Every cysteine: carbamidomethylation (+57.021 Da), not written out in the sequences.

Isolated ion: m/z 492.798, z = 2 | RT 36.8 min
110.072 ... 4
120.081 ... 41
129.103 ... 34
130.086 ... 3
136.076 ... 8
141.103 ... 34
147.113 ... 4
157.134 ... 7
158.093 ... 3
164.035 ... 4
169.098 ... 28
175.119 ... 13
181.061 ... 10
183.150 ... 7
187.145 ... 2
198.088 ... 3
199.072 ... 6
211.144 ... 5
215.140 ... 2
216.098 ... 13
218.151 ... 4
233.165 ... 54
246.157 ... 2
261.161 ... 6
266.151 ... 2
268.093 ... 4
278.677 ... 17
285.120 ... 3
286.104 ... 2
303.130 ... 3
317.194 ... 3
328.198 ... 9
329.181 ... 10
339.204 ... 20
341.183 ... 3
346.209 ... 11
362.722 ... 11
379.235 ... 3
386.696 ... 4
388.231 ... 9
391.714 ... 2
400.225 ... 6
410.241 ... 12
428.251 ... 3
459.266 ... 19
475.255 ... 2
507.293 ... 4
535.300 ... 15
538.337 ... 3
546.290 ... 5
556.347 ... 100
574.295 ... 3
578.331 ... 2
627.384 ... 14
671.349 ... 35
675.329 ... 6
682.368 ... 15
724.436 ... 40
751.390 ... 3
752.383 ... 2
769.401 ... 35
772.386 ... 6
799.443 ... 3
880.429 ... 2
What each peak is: imm. F (120.081), y1-H2O (129.103), y1-NH3 (130.086), int PA-CO (141.103), y1 (147.113), int PA (169.098), int IP-CO (183.150), int IP (211.144), y2 (218.151), a2 (233.165), b2 (261.161), int PAP (266.151), y5++ (278.677), y3-H2O (328.198), y3-NH3 (329.181), int PIQ (339.204), y3 (346.209), y7++ (362.722), int IPAP (379.235), int APIQ (410.241), int PAPIQ (507.293), y5 (556.347), int PAPIQA (578.331), y6 (627.384), y7 (724.436)
Leading candidate: FIPAPIQAK
Certainty: very high, 99%
Elemental formula: C48H77N11O11
Monoisotopic mass: 983.5804 Da
Backbone bonds with an ion: 6 of 8
From protein: Angiotensinogen (AGT, P01019)
Protein positions: 58-66
Protein's organism: Homo sapiens
Observed mass: 983.581 Da
Residues whose order the peaks leave open: F1-I2, P5-I6

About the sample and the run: Origin (species): Homo sapiens. Peptides were fragmented with HCD.